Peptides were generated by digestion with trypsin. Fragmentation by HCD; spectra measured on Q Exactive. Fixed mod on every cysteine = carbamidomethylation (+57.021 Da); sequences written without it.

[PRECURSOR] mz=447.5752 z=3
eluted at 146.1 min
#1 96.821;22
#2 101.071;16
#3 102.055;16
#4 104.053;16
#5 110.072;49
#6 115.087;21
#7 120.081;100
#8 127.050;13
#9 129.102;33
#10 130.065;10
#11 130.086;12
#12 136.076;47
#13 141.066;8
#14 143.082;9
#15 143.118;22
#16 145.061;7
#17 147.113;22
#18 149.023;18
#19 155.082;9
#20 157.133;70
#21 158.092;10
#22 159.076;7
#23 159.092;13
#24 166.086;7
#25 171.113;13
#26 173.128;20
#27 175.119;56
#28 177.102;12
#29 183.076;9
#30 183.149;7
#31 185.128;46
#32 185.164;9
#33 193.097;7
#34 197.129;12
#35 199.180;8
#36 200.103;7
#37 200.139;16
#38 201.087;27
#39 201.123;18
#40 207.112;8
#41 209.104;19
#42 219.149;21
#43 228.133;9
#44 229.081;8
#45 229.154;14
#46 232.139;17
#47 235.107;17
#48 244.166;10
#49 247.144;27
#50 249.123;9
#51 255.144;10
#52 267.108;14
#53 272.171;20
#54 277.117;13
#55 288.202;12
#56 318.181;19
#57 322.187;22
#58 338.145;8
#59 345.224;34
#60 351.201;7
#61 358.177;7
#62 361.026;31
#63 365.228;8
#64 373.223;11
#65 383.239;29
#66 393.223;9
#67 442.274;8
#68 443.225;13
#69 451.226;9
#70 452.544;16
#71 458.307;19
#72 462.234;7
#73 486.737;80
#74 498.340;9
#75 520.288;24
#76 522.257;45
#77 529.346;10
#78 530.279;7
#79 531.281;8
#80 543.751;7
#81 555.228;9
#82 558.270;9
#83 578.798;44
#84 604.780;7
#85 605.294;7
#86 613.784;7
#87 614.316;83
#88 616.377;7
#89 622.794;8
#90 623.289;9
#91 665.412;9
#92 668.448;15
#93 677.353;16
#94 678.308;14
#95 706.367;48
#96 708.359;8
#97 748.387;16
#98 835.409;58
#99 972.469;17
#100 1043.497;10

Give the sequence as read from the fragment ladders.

The precursor has m/z 447.5752 and charge 3+, which gives a neutral mass of 1339.704 Da.

y series, read from the C-terminus, beginning at water plus a proton (19.018):
y1 175.119: +156.101 = R
y2 272.171: +97.052 = P
y3 373.223: +101.052 = T
y4 520.288: +147.065 = F
y5 706.367: +186.079 = W
y6 835.409: +129.042 = E
y7 972.469: +137.060 = H
y8 1043.497: +71.028 = A
Subtracting the last y ion from MH+: 297.21 = a gap of unknown composition

From these steps alone: {297.21}AHEWFTPR.

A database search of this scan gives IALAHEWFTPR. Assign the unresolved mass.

297.21: IAL, 297.205 by calculation
Whole peptide: calculated 1339.704 Da, measured 1339.704.

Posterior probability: 0.99
Interpreted peaks: E immonium 102.055 | H immonium 110.072 | F immonium 120.081 | a2 157.133 | y1-NH3 158.092 | W immonium 159.092 | y1 175.119 | b2 185.128 | int(AH) 209.104 | int(FT) 249.123 | y2-NH3 255.144 | int(HE) 267.108 | y2 272.171 | b6^2 318.181 | int(LAH) 322.187 | int(AHE) 338.145 | y3 373.223 | int(ALAH) 393.223 | int(LAHE) 451.226 | y7^2 486.737 | y4 520.288 | y8^2 522.257 | y9^2 578.798 | y10^2 614.316 | y5 706.367 | y6 835.409 | y7 972.469 | y8 1043.497